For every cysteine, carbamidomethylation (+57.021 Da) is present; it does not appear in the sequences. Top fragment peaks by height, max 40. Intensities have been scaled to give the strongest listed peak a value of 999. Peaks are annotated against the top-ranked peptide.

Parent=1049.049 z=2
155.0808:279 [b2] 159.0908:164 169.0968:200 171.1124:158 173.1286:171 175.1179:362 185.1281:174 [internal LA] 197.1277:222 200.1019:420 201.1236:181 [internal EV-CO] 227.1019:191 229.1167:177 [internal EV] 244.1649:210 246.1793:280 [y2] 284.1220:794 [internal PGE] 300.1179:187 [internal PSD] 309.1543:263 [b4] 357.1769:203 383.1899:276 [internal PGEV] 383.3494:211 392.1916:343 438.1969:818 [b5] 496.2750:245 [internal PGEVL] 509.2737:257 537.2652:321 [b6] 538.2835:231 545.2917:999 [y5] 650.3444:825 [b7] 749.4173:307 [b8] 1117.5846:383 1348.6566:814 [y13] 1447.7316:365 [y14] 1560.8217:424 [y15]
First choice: PGPGEVLVDLAFSGVNPSDVK, very likely, 90%
Modifications: none
Molecular formula: C94H149N23O31
Explained intensity: 67%
Backbone bonds with an ion: 8 of 20
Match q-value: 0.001
Protein match: Oxidoreductase, zinc-binding dehydrogenase family (SPO0616, Q5LVS9)
Species: Ruegeria pomeroyi
Residues whose order the peaks leave open: P1-G2, P3-G4, D9-N16, P17-D19, V20-K21

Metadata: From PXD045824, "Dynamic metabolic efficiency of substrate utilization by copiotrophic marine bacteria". Species in the dataset: Alteromonas macleodii and Ruegeria pomeroyi DSS-3. Sample conditions: strain: DSS-3; material: cells; medium: acetate. The protease used was trypsin. Instrument: Orbitrap Fusion.